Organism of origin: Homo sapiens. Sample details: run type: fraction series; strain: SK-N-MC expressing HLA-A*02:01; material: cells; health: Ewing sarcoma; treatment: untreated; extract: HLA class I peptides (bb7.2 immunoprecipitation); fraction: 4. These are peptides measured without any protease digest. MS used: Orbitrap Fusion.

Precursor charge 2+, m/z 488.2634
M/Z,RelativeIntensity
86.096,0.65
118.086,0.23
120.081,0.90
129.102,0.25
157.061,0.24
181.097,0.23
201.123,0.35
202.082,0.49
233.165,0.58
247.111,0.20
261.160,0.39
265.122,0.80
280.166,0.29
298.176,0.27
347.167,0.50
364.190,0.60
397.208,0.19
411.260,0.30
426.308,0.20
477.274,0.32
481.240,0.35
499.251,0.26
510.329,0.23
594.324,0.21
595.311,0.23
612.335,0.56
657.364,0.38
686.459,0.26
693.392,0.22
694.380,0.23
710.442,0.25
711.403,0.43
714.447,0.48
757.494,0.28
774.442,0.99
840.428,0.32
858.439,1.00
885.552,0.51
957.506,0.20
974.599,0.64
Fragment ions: y1 +V 118.086, y2 +M[Oxidation] 265.122, y3 +V 364.190, y4 +I 477.274, y7 +PTV 774.442, b2 +NS 202.082, b5 +PTV 499.251, b6 +I 612.335, b7 +V 711.403, b8 +M[Oxidation] 858.439, y2-CH4SO 201.123, y2-H2O 247.111, y7-CH4SO 710.442, b5-H2O 481.240, b6-H2O 594.324, b6-NH3 595.311, b7-H2O 693.392, b7-NH3 694.380, b8-H2O 840.428, int PTV-H2O 280.166, int PTV 298.176, int PTVI 411.260, int PTVIV 510.329, int PTVIVM[Oxidation] 657.364, imm(L/I) 86.096
Proposed peptide: NSPTVIVM[Oxidation]V - confident
Elemental formula: C42H74N10O14S | Theoretical neutral mass: 974.5107 Da | Share of listed intensity explained: 63% | Bond coverage: 5 of 8 | Protein: 6-phosphofructo-2-kinase/fructose-2,6-bisphosphatase 3 (PFKFB3, Q16875) | Organism: Homo sapiens | Precursor neutral mass: 974.512 Da | Residues whose order the peaks leave open: N1-S2, P3-V5
Likely interfering peptide: FLAKLIAQA, charge 2, m/z 487.81; its peaks: b2 261.160, b6 686.459, y7 714.447, b7 757.494, b8 885.552